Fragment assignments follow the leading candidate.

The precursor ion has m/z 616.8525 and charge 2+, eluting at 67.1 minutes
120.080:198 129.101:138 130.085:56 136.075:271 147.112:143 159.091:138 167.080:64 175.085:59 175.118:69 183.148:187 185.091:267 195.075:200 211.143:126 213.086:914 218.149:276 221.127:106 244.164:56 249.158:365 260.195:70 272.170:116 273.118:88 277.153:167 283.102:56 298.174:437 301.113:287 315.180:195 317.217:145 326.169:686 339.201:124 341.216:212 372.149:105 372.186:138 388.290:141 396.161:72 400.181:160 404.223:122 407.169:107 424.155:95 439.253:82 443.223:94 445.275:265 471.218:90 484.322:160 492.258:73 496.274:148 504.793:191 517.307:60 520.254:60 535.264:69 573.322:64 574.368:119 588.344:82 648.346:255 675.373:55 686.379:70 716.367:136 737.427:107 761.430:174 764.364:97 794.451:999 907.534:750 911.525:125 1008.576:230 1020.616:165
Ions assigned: {"147.112": "y1", "260.195": "y2", "388.290": "y3", "574.368": "y4", "737.427": "y5", "794.451": "y6", "907.534": "y7", "1020.616": "y8", "213.086": "b2", "326.169": "b3", "439.253": "b4", "496.274": "b5", "129.101": "y1-H2O", "130.085": "y1-NH3", "195.075": "b2-H2O", "185.091": "a2", "298.174": "a3", "183.148": "int(PI-CO)", "211.143": "int(PI)", "315.180": "int(WK)", "407.169": "int(GYW)", "520.254": "int(LGYW)", "535.264": "int(GYWK)", "136.075": "Y immonium", "159.091": "W immonium"}
Possible peptides: {"(+27.99)-SPILGYWKIK": "likely, 75%", "S(+27.99)PILGYWKIK": "long shot, 10%"}
The peaks do not settle the modification site.
Source protein: Glutathione S-transferase class-mu 26 kDa isozyme (P08515)
Protein positions: 2-11
Protein's organism: Schistosoma japonicum

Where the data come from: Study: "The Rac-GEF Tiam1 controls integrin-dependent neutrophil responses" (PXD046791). Organism: Mus musculus. Recorded for this sample: material: neutrophils; treatment: fMLP; bait GST-Rac1-G15A; extract: GST-Rac1-G15A pull-down, high-pH reversed-phase fractions. The peptides come from proteins digested with trypsin. Acquired on Orbitrap Fusion Lumos with HCD.